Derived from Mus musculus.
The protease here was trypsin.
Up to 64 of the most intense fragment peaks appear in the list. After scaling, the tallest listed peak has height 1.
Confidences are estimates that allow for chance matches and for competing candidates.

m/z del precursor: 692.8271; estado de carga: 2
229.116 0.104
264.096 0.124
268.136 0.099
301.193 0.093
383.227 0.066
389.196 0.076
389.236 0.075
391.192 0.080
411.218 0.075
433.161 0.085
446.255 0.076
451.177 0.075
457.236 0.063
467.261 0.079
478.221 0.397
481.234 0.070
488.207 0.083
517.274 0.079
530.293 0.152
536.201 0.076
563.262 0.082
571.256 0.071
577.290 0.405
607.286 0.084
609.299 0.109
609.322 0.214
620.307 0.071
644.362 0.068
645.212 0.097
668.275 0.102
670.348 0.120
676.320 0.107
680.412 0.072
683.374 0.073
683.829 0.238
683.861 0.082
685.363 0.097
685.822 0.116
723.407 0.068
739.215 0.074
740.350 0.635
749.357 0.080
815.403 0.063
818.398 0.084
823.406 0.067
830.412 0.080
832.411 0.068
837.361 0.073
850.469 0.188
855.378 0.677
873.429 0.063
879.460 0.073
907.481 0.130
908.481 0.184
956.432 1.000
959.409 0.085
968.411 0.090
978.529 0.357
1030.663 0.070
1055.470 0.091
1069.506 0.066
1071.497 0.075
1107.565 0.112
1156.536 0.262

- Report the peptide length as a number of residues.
  Number of residues: 12.

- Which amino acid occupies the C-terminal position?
  Arginine [R].

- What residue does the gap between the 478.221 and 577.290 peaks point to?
  The spacing of 99.069 matches valine (V), whose residue mass is 99.068.

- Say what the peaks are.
  - y3, 391.192
- y4, 478.221
- y5, 577.290
- y6, 740.350
- y7, 855.378
- y8, 956.432
- y9, 1069.506
- y10, 1156.536
- b2, 229.116
- y7-H2O, 837.361
- b4-H2O, 411.218

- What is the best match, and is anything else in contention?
  EVSLTDYVSSER
Conf.: very high

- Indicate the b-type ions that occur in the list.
  b2.